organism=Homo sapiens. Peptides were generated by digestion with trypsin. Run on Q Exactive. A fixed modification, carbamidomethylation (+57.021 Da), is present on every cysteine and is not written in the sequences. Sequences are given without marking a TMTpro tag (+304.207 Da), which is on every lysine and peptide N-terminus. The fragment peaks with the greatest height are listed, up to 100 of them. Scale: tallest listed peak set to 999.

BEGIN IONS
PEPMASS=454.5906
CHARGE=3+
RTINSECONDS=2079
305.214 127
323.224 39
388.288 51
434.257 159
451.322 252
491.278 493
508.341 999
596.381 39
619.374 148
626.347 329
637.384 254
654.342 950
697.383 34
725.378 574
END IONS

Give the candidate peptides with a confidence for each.
1. EGYAEGK (prob. 99%)

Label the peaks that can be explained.
305.214  cleaved tag
434.257  b1+
451.322  y1+
491.278  b2+
508.341  y2+
619.374  y3-H2O+
626.347  a3+
637.384  y3+
654.342  b3+
697.383  a4+
725.378  b4+

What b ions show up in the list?
b1, b2, b3 and b4.

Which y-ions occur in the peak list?
y1, y2 and y3.